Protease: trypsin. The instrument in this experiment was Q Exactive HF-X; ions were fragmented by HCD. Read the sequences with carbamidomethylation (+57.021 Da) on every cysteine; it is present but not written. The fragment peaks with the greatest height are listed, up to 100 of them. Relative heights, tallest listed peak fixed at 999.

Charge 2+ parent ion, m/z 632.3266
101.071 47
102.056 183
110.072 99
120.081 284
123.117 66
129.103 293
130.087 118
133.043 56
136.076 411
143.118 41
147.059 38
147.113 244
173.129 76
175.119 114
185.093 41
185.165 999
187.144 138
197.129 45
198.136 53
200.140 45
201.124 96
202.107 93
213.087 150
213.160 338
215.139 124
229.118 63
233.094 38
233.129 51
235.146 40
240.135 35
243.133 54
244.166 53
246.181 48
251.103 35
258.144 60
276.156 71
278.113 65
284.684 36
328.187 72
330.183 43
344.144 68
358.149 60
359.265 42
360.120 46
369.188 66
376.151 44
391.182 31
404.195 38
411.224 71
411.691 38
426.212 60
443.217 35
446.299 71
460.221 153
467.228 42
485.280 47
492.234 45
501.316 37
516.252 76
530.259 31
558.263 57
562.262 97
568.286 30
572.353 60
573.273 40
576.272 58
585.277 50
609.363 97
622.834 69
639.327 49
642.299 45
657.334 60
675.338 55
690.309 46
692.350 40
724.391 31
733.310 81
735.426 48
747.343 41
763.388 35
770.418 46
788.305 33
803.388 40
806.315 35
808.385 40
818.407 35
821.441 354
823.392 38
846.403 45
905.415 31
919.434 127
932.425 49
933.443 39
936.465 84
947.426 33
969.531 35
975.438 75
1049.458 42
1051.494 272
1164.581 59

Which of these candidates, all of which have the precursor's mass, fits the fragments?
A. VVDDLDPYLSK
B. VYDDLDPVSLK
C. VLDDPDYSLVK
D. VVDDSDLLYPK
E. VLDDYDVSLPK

VLDDPDYSLVK, choice C. b and y ions matched: 2 for A, 3 for B, 14 for C, 3 for D and 10 for E.

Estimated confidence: 99%
Interpreted peaks:
185.165: a2
136.076: imm(Y)
821.441: y7
213.160: b2
129.103: y1-H2O
1051.494: y9
147.113: y1
460.221: y8-NH3^2+
213.087: DP internal
919.434: y8-NH3
130.087: y1-NH3
609.363: y5
201.124: SL internal
936.465: y8
173.129: SL-CO internal
328.187: b3
446.299: y4
411.224: y7^2+
344.144: LDD internal
229.118: LD internal
1164.581: y10
675.338: PDYSLV internal
246.181: y2
376.151: PDY internal
359.265: y3
185.093: DP-CO internal
233.094: YS-H2O internal
251.103: YS internal
443.217: b4
724.391: y6